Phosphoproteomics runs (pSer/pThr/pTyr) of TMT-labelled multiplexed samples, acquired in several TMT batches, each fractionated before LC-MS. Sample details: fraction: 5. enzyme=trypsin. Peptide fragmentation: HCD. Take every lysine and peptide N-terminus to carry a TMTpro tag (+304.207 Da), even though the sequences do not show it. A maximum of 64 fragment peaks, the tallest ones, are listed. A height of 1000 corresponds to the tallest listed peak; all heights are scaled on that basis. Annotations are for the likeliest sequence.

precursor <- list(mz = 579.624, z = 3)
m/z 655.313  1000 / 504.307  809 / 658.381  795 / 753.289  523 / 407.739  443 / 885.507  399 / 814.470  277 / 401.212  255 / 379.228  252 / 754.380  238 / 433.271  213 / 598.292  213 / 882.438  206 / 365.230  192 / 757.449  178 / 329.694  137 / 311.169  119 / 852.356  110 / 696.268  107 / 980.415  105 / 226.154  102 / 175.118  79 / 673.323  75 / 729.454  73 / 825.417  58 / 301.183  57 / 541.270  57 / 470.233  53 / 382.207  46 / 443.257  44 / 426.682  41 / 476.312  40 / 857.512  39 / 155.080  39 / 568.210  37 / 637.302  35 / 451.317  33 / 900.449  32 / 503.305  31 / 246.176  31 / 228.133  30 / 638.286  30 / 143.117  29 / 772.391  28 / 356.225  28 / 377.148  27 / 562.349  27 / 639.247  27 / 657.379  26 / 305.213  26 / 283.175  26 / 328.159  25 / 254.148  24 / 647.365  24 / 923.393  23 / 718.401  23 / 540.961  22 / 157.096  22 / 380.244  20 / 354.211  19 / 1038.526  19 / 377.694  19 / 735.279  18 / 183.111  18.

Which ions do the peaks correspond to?
internal PG (155.080) | internal GV (157.096) | y(1) (175.118) | internal VGA (228.133) | internal PGV (254.148) | tag ion (305.213) | internal PGVG (311.169) | y(7)-H3PO4^2 (328.159) | y(7)^2 (377.148) | y(8)-H3PO4^2 (377.694) | internal PGVGA (382.207) | y(3) (401.212) | y(8)^2 (426.682) | b(1) (433.271) | y(4)-H3PO4 (470.233) | a(2) (476.312) | b(2) (504.307) | y(5)-H3PO4 (541.270) | y(4) (568.210) | y(6)-H3PO4 (598.292) | y(5) (639.247) | y(7)-H3PO4 (655.313) | b(4) (658.381) | y(6) (696.268) | a(5) (729.454) | y(7)-H2O (735.279) | y(7) (753.289) | y(8)-H3PO4 (754.380) | b(5) (757.449) | b(6) (814.470) | y(9)-H3PO4 (825.417) | y(8) (852.356) | a(7) (857.512) | y(10)-H3PO4 (882.438) | b(7) (885.507) | y(9) (923.393) | y(10) (980.415) | y(12)-H3PO4 (1038.526)

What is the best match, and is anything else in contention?
QAPGVGAVGGAS(ph)PER
Confidence: high

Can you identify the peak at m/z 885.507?
The peak at m/z 885.507 is the ion b(7), which here means the first 7 residues (QAPGVGA), charge 1+.

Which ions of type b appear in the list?
b1, b2, b4, b5, b6 and b7.